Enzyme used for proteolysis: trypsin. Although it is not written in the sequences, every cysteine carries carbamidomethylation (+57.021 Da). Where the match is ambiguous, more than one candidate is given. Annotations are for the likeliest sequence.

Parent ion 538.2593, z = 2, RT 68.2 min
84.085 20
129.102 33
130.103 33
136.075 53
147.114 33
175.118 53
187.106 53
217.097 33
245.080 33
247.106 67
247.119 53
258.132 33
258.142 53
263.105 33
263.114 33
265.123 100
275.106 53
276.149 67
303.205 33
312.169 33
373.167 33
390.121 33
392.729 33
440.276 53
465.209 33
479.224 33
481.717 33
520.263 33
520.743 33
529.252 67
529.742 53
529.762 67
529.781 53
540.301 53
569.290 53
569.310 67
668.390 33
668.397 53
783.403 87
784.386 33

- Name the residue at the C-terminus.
  K (lysine).

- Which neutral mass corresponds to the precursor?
  Neutral mass: 1074.504 Da; formula: (m/z − 1.00728) × 2.

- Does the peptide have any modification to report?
  No modification to report.

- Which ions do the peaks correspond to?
  147.114 -> y1 +K, 303.205 -> y2 +R, 440.276 -> y3 +H, 569.310 -> y4 +E, 668.390 -> y5 +V, 783.403 -> y6 +D, 465.209 -> b7++, 129.102 -> y1-H2O, 276.149 -> y4-H2O++, 275.106 -> b2-H2O, 390.121 -> b3-H2O, 265.123 -> a2, 529.252 -> p-H2O++, 529.742 -> p-NH3++, 136.075 -> Y immonium, 529.762 -> p-H2O++ M+1

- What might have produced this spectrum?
  EYDVEHRK - 0.99

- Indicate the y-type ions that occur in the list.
  y1, y2, y3, y4, y5 and y6.